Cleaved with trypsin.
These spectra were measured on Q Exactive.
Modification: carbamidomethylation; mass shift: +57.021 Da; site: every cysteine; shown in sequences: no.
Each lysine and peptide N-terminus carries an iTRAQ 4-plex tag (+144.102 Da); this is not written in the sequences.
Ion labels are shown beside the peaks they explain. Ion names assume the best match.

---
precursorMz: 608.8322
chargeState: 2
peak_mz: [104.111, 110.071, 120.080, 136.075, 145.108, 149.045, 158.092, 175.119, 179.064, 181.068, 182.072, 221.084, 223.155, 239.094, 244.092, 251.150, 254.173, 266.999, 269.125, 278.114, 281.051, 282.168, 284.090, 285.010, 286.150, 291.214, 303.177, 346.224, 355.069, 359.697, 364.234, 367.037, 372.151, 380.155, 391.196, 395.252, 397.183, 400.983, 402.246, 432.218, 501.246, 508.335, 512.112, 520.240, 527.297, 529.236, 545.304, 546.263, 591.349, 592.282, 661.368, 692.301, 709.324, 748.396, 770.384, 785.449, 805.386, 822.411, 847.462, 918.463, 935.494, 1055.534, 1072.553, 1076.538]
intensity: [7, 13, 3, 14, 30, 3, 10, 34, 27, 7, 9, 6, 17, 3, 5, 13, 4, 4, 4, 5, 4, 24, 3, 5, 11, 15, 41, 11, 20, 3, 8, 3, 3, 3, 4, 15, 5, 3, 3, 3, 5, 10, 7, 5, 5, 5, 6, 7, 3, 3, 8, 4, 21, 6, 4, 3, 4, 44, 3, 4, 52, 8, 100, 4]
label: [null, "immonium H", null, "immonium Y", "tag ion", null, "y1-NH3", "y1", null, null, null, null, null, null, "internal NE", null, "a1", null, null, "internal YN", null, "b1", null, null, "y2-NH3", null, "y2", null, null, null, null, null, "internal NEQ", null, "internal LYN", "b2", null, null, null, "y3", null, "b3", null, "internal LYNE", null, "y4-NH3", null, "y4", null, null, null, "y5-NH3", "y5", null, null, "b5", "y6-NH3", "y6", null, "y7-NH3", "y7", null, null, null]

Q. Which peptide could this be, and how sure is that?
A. HILYNEQR
Confidence in the match: high